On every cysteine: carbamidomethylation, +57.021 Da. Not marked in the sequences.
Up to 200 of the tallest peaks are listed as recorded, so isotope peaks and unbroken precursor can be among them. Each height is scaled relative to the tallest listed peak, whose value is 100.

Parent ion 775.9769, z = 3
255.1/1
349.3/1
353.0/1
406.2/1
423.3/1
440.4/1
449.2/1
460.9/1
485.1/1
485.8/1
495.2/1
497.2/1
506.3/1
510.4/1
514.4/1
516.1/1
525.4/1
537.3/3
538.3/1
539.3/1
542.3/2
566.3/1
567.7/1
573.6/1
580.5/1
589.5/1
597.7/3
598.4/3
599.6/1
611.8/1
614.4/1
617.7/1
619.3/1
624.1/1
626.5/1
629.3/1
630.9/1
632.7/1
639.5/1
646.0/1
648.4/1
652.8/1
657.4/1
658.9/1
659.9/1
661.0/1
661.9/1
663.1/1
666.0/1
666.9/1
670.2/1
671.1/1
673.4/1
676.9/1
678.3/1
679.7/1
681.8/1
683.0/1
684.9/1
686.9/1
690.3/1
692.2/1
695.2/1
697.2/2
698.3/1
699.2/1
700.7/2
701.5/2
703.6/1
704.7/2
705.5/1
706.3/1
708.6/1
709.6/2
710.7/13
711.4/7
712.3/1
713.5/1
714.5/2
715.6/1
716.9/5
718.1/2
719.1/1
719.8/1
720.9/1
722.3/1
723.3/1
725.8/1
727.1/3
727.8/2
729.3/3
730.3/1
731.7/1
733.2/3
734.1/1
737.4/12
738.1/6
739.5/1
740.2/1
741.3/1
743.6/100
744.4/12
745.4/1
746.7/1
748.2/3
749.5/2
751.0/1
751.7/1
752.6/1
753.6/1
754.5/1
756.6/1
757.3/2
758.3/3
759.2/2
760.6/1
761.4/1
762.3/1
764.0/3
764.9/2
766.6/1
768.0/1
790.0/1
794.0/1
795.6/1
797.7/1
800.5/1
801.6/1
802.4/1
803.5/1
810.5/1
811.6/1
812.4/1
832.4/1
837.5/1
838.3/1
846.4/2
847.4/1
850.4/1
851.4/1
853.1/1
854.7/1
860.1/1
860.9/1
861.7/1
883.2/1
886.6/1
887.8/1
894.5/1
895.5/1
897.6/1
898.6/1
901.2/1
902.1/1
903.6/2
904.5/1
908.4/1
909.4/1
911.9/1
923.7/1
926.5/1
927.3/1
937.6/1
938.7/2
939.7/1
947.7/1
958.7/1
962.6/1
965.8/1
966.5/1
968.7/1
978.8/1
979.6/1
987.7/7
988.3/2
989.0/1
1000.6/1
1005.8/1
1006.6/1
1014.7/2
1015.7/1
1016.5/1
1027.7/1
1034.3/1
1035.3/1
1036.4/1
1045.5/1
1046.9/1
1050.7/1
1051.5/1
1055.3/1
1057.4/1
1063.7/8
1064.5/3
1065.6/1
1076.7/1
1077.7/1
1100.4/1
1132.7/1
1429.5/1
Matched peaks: y4+ = 537.3, y5+ = 697.2, y10++ = 597.7, y17++ = 987.7, y18+++ = 714.5, y13-H3PO4++ = 729.3, prec-H3PO4+++ = 743.6, y4+ isotope = 538.3, y5+ isotope = 698.3
Peptide candidates:
  AGGS(ph)PASYHGS(ph)PEASLCPQHR [fairly high]
  AGGS(ph)PAS(ph)YHGSPEASLCPQHR [very low]
  AGGS(ph)PASY(ph)HGSPEASLCPQHR [very low]
Too few site-determining ions to place the modification firmly.
Modified residues: phosphorylation on S4 and phosphorylation on S11; Calculated mass: 2324.9035 Da; Precursor error: +2.3 ppm; Protein match: MKIAA1065 protein (Epn2, Q69ZS5); Position in protein: 207-227; Organism: Mus musculus; Neutral mass: 2324.909 Da; Order not fixed by the main ion series: A1-G3, P5-S11, P12-L16, P18-R21

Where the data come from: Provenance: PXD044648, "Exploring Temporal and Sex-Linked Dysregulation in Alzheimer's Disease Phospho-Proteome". The sample was sourced from Mus musculus. Sample conditions: material: hippocampus; time: 9 months of age; extract: TiO2-enriched phosphopeptides. The protease used was trypsin. Data were collected with CID fragmentation on LTQ Orbitrap Elite. The fragment scans are low resolution (about ±0.5 m/z).